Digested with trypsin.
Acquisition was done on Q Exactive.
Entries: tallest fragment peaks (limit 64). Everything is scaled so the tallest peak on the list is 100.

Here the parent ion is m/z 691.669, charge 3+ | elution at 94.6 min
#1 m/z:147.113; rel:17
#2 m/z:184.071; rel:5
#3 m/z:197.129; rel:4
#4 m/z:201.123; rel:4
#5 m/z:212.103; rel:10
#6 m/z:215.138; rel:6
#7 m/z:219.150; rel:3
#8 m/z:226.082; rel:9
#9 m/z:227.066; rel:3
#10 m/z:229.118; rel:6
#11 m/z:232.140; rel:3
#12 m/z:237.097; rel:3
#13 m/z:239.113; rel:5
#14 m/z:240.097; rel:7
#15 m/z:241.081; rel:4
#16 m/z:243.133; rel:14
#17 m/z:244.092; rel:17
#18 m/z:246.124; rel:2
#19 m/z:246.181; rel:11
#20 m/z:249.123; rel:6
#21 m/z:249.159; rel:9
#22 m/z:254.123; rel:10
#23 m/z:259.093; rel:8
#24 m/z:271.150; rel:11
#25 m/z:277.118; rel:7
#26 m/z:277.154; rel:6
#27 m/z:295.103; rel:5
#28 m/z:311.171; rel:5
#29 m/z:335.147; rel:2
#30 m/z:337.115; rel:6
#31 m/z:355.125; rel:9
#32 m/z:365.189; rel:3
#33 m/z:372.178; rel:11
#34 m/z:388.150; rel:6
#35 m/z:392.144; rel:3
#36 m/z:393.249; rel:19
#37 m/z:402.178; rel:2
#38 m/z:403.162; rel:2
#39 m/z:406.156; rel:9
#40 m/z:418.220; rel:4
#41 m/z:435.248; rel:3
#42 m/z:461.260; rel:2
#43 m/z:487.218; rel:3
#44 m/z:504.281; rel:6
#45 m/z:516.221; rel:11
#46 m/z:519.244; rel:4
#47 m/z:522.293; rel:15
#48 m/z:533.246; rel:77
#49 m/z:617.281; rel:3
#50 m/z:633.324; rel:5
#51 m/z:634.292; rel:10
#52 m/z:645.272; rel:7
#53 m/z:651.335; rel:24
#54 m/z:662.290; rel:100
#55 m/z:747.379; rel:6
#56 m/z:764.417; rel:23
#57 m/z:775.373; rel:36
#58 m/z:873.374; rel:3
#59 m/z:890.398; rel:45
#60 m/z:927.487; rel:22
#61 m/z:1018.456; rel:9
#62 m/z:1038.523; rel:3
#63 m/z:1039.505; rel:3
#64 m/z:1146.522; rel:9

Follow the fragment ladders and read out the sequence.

The precursor's neutral mass is 2071.985 Da, given m/z 691.669 and charge 3+.

The y series is read from the C-terminus and starts from water plus a proton (19.018):
y1 147.113: +128.095 = K
y2 246.181: +99.068 = V
y3 393.249: +147.068 = F
y4 522.293: +129.044 = E
y5 651.335: +129.042 = E
y6 764.417: +113.082 = L/I
y7 927.487: +163.070 = Y
Beyond the last y ion, up to the whole peptide (MH+): 1145.51 = a stretch of undetermined residues

b series from the N-terminal end, starting value H+ (1.007):
b2 271.150: +270.143 = a gap consistent with N + R
b3 418.220: +147.070 = F
b4 533.246: +115.026 = D
b5 662.290: +129.044 = E
b6 775.373: +113.083 = L/I
b7 890.398: +115.025 = D
b8 1018.456: +128.058 = Q
b9 1146.522: +128.066 = Q

So far the sequence reads [gap 270.143]FDELDQQYLEEFVK, with masses in place of the unread parts. L stands for leucine or isoleucine, which have the same mass.

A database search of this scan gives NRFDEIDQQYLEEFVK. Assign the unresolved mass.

NR accounts for the 270.143 gap (calc. 270.144).
The peptide's calculated mass is 2071.985 Da.

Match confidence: secure
Labelled peaks: 147.113 y1, 197.129 y3++, 201.123 ID-CO internal, 215.138 EI-CO internal, 229.118 ID internal, 241.081 EE-H2O internal, 243.133 EI internal, 244.092 DQ internal, 246.181 y2, 249.123 EF-CO internal, 249.159 YL-CO internal, 254.123 b2-NH3, 259.093 EE internal, 271.150 b2, 277.118 EF internal, 277.154 YL internal, 372.178 LEE internal, 392.144 FDE internal, 393.249 y3, 418.220 b3, 504.281 y4-H2O, 516.221 b4-NH3, 519.244 LEEF internal, 522.293 y4, 533.246 b4, 633.324 y5-H2O, 634.292 a5, 651.335 y5, 662.290 b5, 747.379 a6, 764.417 y6, 775.373 b6, 873.374 b7-NH3, 890.398 b7, 927.487 y7, 1018.456 b8, 1038.523 y8-NH3, 1146.522 b9